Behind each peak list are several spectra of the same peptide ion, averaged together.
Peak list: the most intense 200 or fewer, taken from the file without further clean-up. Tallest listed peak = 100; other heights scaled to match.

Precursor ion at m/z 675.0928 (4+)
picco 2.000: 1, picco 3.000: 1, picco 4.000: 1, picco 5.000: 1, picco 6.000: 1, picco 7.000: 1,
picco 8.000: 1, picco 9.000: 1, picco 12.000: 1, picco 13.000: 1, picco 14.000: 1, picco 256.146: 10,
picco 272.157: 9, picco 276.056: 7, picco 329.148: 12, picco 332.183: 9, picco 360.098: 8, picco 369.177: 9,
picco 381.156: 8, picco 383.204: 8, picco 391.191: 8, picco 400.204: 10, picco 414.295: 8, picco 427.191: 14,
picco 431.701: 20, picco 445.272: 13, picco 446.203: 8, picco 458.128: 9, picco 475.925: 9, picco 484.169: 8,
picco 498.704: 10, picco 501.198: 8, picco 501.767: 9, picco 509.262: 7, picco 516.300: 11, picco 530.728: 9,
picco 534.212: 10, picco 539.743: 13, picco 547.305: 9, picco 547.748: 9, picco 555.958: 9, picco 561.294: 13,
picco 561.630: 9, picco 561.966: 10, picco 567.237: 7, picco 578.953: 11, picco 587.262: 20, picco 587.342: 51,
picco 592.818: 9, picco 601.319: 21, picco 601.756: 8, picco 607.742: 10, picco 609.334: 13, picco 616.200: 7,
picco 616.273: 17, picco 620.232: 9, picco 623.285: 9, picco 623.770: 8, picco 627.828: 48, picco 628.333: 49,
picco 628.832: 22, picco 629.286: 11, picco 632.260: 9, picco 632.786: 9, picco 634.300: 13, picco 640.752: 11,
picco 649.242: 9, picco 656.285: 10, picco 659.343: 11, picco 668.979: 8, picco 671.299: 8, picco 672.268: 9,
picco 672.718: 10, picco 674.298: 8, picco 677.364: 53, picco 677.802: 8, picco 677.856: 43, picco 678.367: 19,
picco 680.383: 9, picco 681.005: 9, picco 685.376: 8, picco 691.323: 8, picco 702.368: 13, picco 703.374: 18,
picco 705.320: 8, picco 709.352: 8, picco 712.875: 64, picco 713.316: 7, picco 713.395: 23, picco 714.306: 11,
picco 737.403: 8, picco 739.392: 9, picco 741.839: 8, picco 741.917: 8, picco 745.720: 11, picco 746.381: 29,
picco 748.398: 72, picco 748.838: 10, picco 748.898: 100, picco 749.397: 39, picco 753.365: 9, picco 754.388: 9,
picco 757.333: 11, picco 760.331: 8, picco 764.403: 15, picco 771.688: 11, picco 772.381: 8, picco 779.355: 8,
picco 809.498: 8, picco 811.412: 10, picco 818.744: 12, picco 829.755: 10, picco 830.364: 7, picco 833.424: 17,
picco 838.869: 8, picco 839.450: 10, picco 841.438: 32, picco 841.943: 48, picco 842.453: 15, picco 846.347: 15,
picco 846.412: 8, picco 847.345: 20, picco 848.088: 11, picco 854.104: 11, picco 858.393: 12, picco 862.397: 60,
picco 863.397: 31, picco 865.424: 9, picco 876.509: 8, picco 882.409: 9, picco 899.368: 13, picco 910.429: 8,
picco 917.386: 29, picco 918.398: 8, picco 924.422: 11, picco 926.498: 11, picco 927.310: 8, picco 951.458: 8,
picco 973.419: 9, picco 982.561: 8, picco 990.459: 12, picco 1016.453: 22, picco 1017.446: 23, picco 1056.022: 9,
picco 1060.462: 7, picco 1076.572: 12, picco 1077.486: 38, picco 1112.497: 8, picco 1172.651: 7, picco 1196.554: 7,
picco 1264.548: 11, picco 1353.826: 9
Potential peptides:
  SAAGSAAASGDAVWAAVAAAGVLRPEHPH (high, 90%)
Theoretical neutral mass: 2696.3419 Da | Residues the ladder does not order: S1-A8, S9-D11, A18-L23, P25-P28
Annotation:
748.898: y15++ isotope
748.398: y15++
712.875: y14++
677.364: y13++
628.333: y12++ isotope
841.943: y16++ isotope
627.828: y12++
677.856: y13++ isotope
749.397: y15++ 2nd isotope
841.438: y16++
917.386: b12
1017.446: b13 isotope
628.832: y12++ 2nd isotope
1016.453: b13
587.262: b8
678.367: y13++ 2nd isotope
616.273: y5
846.347: b11
842.453: y16++ 2nd isotope
427.191: b6-H2O
561.294: y16+++
899.368: b12-H2O
926.498: y18++
848.088: b28+++
656.285: b9-H2O
561.966: y16+++ 2nd isotope
561.630: y16+++ isotope
1056.022: y21++
739.392: y15-H2O++
918.398: b12 isotope
772.381: y6
383.204: internal-RPE
713.316: b10-H2O

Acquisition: Sample: Zea mays. Fragmentation = CID.